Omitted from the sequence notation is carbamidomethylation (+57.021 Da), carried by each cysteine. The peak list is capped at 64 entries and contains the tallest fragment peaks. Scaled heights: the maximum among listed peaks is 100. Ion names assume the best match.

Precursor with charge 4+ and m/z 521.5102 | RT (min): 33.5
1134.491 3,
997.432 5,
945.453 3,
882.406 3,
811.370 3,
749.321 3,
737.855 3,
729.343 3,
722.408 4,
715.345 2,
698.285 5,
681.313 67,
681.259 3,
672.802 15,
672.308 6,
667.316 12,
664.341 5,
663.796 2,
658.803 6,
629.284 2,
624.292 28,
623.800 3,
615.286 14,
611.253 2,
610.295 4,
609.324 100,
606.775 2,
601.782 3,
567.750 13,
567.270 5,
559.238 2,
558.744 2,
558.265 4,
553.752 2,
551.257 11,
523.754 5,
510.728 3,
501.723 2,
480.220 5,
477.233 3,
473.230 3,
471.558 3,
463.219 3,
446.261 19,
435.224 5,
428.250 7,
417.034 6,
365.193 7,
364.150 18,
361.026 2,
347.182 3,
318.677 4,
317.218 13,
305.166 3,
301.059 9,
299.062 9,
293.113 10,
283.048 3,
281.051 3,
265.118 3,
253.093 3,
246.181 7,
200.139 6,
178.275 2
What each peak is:
246.181,y2
317.218,y3
446.261,y4
609.324,y5
305.166,y5²⁺
722.408,y6
365.193,b3
480.220,b4
551.257,b5
664.341,b6
945.453,b9
473.230,b9²⁺
523.754,b10²⁺
567.270,b11²⁺
624.292,b12²⁺
681.313,b13²⁺
737.855,b14²⁺
428.250,y4-H2O
347.182,b3-H2O
558.265,b11-H2O²⁺
615.286,b12-H2O²⁺
672.308,b13-H2O²⁺
672.802,b13-NH3²⁺
729.343,b14-NH3²⁺
200.139,a2
253.093,int(HD)
265.118,int(YE-CO)
293.113,int(YE)
364.150,int(YEA)
463.219,int(YEAV)
477.233,int(IYEA)
Matches: {"NLHDALSGHTSNNIYEAVK": "near certain"}
Precursor mass error: -0.6 ppm
Bonds covered: 13 of 18
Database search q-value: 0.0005
Observed mass: 2082.012 Da
Order not shown by the fragments: N1-H3, S7-H9, V18-K19

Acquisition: Enzyme: trypsin. MS/MS acquired on Orbitrap Fusion Lumos.